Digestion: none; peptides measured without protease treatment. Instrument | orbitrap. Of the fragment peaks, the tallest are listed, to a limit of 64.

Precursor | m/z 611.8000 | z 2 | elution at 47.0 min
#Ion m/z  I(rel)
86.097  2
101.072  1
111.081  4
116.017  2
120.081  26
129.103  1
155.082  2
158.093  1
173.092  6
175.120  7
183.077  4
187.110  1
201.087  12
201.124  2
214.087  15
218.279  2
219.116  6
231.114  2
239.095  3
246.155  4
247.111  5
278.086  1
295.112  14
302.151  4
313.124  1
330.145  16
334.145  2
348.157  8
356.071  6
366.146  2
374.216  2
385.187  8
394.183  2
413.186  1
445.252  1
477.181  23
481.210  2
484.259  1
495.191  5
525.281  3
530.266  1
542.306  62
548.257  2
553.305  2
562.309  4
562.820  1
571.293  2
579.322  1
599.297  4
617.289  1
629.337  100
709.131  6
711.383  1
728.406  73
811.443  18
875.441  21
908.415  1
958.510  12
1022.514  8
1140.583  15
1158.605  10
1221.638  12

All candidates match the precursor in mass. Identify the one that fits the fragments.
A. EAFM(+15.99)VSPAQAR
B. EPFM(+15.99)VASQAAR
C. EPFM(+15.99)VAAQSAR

Option A. How many b and y ions does each candidate match? 12 for A, 3 for B and 2 for C.

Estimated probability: 0.99
Marked peaks: 101.072 [immonium Q]; 120.081 [immonium F]; 158.093 [y1-NH3]; 173.092 [a2]; 175.120 [y1]; 183.077 [b2-H2O]; 187.110 [internal-VS]; 201.087 [b2]; 219.116 [internal-M(+15.99)V-CO]; 246.155 [y2]; 247.111 [internal-M(+15.99)V]; 295.112 [internal-FM(+15.99)]; 330.145 [b3-H2O]; 334.145 [internal-M(+15.99)VS]; 348.157 [b3]; 366.146 [internal-AFM(+15.99)]; 374.216 [y3]; 394.183 [internal-FM(+15.99)V]; 445.252 [y4]; 477.181 [b4-H2O]; 481.210 [internal-FM(+15.99)VS]; 495.191 [b4]; 525.281 [y5-NH3]; 542.306 [y5]; 617.289 [b6-CH4SO]; 629.337 [y6]; 711.383 [y7-NH3]; 728.406 [y7]; 811.443 [y8-CH4SO]; 875.441 [y8]; 958.510 [y9-CH4SO]; 1022.514 [y9]